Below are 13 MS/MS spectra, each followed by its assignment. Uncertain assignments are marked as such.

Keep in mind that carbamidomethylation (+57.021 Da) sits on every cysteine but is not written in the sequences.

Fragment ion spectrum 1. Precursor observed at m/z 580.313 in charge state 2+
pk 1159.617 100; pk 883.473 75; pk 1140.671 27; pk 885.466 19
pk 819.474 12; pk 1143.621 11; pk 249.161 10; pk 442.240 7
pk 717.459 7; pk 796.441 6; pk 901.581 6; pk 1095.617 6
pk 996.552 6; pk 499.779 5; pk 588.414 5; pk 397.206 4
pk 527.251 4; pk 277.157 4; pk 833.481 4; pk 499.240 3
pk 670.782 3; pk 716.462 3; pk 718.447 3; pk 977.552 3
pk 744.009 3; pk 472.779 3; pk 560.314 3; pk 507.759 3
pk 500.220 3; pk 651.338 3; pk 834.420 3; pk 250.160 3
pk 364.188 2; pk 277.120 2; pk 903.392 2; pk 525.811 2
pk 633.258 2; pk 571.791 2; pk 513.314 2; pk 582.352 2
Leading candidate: YISK[+86.0368]M[+15.9949]FLR
Est. probability: 35%
Alternative assignments: none close
Measured neutral mass: 1158.611 Da
Interpreted peaks: y5+ at 796.441, y6+ at 883.473, y6++ at 442.240, y7+ at 996.552, b2+ at 277.157, b3+ at 364.188, y6-CH4SO+ at 819.474, b4-H2O+ at 560.314, a2+ at 249.161, p+ at 1159.617

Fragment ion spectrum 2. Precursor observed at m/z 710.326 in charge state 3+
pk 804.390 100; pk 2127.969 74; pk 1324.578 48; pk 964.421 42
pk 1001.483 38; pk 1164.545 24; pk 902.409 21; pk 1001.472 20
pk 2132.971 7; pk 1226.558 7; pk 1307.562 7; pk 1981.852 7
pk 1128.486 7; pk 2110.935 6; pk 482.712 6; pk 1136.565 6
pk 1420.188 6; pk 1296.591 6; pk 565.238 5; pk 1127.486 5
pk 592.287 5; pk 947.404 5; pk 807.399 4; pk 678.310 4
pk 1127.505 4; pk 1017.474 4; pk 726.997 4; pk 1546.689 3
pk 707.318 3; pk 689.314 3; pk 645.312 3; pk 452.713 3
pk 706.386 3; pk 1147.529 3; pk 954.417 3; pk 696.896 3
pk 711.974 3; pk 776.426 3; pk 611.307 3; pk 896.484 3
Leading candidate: FVFHNEQVYCPDCAK[+86.0368]K selected as M+1
Est. probability: 40%
Alternative assignments: none close
Measured neutral mass: 2127.956 Da (M+1 peak)
Interpreted peaks: y6+ at 804.390, y7+ at 964.421, y7++ at 482.712, y8+ at 1127.486, y9+ at 1226.558, b5+ at 645.312, b7+ at 902.409, b8+ at 1001.483, b9+ at 1164.545, b10+ at 1324.578, b15+ at 1981.852, y7-NH3+ at 947.404, b9-NH3+ at 1147.529, p+ at 2127.969, y8+ M+1 at 1128.486

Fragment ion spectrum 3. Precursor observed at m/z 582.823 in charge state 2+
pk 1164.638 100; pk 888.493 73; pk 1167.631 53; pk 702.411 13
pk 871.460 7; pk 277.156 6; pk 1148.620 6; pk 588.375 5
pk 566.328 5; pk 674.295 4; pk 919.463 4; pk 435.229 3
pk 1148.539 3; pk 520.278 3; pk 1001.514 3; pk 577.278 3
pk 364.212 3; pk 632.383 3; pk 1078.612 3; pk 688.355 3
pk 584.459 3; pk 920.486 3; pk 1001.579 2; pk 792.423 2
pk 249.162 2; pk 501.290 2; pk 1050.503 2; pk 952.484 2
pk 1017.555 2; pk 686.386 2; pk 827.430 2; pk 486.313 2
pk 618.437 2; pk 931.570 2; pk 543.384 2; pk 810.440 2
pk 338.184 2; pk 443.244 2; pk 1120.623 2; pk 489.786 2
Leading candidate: YLWNNIK[+86.0368]K
Est. probability: 75%
Alternative assignments: YLWNNIKK[+86.0368] 15%
The site of the modification is ambiguous.
Measured neutral mass: 1163.631 Da
Interpreted peaks (best match): y4+ at 588.375, y5+ at 702.411, y6+ at 888.493, y7+ at 1001.579, y7++ at 501.290, b2+ at 277.156, b4+ at 577.278, y6-NH3+ at 871.460, b5-NH3+ at 674.295, b7-NH3+ at 1001.514, a2+ at 249.162, p+ at 1164.638

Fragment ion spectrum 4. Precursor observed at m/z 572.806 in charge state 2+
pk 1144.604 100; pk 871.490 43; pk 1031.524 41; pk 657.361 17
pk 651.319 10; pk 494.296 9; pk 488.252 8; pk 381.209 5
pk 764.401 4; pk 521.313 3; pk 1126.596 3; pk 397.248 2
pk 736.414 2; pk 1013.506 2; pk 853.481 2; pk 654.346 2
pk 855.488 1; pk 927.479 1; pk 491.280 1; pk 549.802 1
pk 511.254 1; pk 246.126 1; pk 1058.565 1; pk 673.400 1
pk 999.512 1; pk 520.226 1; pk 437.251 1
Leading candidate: LCK[+86.0368]YIYAK
Est. probability: 90%
Alternative assignments: none close
Mods: hydroxyisobutyrylation on K3
Chemical formula: C54H85N11O14S
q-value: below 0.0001
Source protein: Eukaryotic translation initiation factor 3 subunit C (Eif3c, Q8R1B4)
Measured neutral mass: 1143.597 Da
Interpreted peaks: y3+ at 381.209, y4+ at 494.296, y5+ at 657.361, y6+ at 871.490, y7+ at 1031.524, b3+ at 488.252, b4+ at 651.319, b5+ at 764.401, b6+ at 927.479, a2+ at 246.126, p+ at 1144.604, int YIYA at 511.254, int K[+86.0368]YIY at 654.346

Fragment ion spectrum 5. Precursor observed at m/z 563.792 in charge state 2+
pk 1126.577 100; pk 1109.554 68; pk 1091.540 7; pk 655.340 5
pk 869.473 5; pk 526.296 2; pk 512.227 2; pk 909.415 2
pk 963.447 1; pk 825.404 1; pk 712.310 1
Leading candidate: QEK[+86.0368]EELHK
Est. probability: 40%
Alternative assignments: none close
Measured neutral mass: 1125.569 Da
Interpreted peaks: y4+ at 526.296, y5+ at 655.340, y6+ at 869.473, b5-H2O+ at 712.310, b6-H2O+ at 825.404, b7-NH3+ at 963.447, p+ at 1126.577

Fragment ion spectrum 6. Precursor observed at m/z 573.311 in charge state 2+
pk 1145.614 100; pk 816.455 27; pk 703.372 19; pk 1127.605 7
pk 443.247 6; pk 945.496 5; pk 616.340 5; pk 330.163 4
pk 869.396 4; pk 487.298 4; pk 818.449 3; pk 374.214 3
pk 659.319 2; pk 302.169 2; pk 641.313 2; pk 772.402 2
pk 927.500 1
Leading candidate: K[+72.0211]ELSEIAQR
Est. probability: 90%
Alternative assignments: none close
Mods: lactylation on K1
Chemical formula: C48H84N14O18
Source protein: Fructose-bisphosphate aldolase B (Aldob, Q91Y97)
Measured neutral mass: 1144.607 Da
Interpreted peaks: y3+ at 374.214, y4+ at 487.298, y5+ at 616.340, y6+ at 703.372, y7+ at 816.455, y8+ at 945.496, b2+ at 330.163, b3+ at 443.247, b5+ at 659.319, b6+ at 772.402, y8-H2O+ at 927.500, b5-H2O+ at 641.313, a2+ at 302.169, p+ at 1145.614

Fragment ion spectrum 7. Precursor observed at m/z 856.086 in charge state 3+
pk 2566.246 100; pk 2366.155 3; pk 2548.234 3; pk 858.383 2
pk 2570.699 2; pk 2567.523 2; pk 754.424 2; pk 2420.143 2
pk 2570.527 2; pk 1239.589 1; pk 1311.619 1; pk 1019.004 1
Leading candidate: AELDTEHTQK[+86.0368]ALEMEHTQQLK
Est. probability: 35%
Alternative assignments: none close
Measured neutral mass: 2565.236 Da
Interpreted peaks: y6+ at 754.424, y16++ at 1019.004, y19+ at 2366.155, b10+ at 1239.589, b20+ at 2420.143, p+ at 2566.246

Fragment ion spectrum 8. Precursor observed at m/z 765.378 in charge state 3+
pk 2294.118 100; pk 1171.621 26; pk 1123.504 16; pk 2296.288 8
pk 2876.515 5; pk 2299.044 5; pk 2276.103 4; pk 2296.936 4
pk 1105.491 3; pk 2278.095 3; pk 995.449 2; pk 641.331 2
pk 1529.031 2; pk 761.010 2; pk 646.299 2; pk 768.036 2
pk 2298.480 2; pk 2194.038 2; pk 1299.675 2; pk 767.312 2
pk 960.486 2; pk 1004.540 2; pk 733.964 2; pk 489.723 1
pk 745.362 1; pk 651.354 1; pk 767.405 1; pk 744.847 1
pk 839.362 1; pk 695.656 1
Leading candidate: ETGTEHSPGVQPADVK[+86.0368]EVAEK
Est. probability: 35%
Alternative assignments: none close
Measured neutral mass: 2293.112 Da
Interpreted peaks: y10+ at 1171.621, y11+ at 1299.675, b8+ at 839.362, b10+ at 995.449, b11+ at 1123.504, b13++ at 646.299, y11-H2O++ at 641.331, b11-H2O+ at 1105.491, b15-NH3++ at 744.847, p+ at 2294.118

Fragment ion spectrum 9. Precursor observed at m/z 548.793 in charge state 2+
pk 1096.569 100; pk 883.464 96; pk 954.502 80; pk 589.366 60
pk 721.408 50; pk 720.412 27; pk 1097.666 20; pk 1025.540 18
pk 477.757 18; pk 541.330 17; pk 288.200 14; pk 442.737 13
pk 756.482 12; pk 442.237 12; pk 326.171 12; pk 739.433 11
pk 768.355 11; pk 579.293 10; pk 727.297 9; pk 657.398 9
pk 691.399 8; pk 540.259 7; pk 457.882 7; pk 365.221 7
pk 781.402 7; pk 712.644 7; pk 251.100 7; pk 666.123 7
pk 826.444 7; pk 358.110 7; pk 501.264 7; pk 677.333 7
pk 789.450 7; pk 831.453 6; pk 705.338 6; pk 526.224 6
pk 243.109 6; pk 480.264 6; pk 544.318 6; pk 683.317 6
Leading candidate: AAAYMK[+86.0368]SLR
Est. probability: 85%
Alternative assignments: none close
Mods: hydroxyisobutyrylation on K6
Chemical formula: C48H81N13O14S
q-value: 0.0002
Source protein: Protein phosphatase 1 regulatory subunit 21 (Ppp1r21, Q3TDD9)
Measured neutral mass: 1095.571 Da
Interpreted peaks: y2+ at 288.200, y4+ at 589.366, y5+ at 720.412, y6+ at 883.464, y6++ at 442.237, y7+ at 954.502, y7++ at 477.757, y8+ at 1025.540, y6++ M+1 at 442.737

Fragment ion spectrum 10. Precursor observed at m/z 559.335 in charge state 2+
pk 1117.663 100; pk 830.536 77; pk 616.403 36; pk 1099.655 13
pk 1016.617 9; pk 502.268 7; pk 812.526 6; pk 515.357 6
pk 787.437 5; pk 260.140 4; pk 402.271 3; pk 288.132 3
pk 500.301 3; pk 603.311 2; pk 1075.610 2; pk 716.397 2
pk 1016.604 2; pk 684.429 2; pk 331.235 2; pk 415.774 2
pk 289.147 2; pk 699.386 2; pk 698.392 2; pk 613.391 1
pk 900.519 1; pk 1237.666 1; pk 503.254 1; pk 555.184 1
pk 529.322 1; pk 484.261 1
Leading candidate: TWK[+86.0368]TLALAK
Est. probability: 90%
Alternative assignments: none close
Mods: hydroxyisobutyrylation on K3
Chemical formula: C53H88N12O14
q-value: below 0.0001
Source protein: Nucleoprotein TPR (Tpr, F6ZDS4)
Measured neutral mass: 1116.655 Da
Interpreted peaks: y3+ at 331.235, y4+ at 402.271, y5+ at 515.357, y6+ at 616.403, y7+ at 830.536, y7++ at 415.774, y8+ at 1016.617, b2+ at 288.132, b3+ at 502.268, b4+ at 603.311, b5+ at 716.397, b6+ at 787.437, b7+ at 900.519, y7-H2O+ at 812.526, y8-NH3++ at 500.301, b3-H2O+ at 484.261, b5-H2O+ at 698.392, a2+ at 260.140, p+ at 1117.663

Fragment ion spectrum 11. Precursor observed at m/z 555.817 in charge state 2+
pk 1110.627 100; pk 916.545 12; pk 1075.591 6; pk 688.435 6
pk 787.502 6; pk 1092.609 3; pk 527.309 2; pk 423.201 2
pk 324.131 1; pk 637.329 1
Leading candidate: GHEVK[+86.0368]LVSR
Est. probability: 90%
Alternative assignments: none close
Mods: hydroxyisobutyrylation on K5
Chemical formula: C48H83N15O15
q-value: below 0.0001
Source protein: Epimerase family protein SDR39U1 (Sdr39u1, Q5M8N4)
Measured neutral mass: 1109.619 Da
Interpreted peaks: y5+ at 688.435, y6+ at 787.502, y7+ at 916.545, y8++ at 527.309, b3+ at 324.131, b4+ at 423.201, b5+ at 637.329, p+ at 1110.627

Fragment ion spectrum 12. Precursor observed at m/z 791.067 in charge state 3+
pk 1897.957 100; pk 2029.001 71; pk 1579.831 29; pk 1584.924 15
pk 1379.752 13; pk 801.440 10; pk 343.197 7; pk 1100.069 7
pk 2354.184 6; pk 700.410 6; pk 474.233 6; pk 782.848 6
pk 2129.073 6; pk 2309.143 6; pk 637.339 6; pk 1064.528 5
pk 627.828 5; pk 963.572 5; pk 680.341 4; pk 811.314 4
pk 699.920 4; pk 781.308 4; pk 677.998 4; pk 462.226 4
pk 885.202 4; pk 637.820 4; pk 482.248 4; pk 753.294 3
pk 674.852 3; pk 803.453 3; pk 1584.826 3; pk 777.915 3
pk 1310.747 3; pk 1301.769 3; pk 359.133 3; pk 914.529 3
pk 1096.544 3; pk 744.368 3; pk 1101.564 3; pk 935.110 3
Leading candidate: ATAVMPDGQFKDISLSEYKGK[+86.0368]
Est. probability: 20%
Alternative assignments: ATAVMPDGQFK[+86.0368]DISLSEYKGK 10%
The site of the modification is ambiguous.
Measured neutral mass: 2370.179 Da
Interpreted peaks (best match): y16+ at 1897.957, y17+ at 2029.001, y18++ at 1064.528, y19++ at 1100.069, b4+ at 343.197, b5+ at 474.233

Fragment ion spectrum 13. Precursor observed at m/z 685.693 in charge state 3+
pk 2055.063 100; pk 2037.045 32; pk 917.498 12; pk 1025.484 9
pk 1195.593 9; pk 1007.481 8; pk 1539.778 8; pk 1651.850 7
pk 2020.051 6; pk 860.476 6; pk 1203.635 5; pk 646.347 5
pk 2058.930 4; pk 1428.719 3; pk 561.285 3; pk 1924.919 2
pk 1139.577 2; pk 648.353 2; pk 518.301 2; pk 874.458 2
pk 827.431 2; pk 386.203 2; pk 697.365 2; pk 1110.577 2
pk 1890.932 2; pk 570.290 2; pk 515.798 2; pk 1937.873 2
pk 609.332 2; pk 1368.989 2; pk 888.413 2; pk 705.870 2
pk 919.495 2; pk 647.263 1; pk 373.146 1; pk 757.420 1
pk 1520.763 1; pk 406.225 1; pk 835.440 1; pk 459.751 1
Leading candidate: EDLRLPEGDLGK[+86.0368]EIEQK
Est. probability: 40%
Alternative assignments: none close
Measured neutral mass: 2054.057 Da
Interpreted peaks: y5+ at 646.347, y6+ at 860.476, y7+ at 917.498, y8++ at 515.798, y12+ at 1428.719, b9+ at 1025.484, b11+ at 1195.593, b14+ at 1651.850, y3-H2O+ at 386.203, y12-H2O++ at 705.870, b5-H2O+ at 609.332, b7-H2O+ at 835.440, b9-H2O+ at 1007.481, b10-NH3++ at 561.285, b13-H2O+ at 1520.763, b16-H2O+ at 1890.932, p+ at 2055.063

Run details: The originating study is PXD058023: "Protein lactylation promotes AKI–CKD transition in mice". Source organism: Mus musculus. Proteolysis: trypsin. Acquisition was done on timsTOF Pro. Peaks come from MaxQuant's processed lists, in which most multiply charged fragments are given as 1+.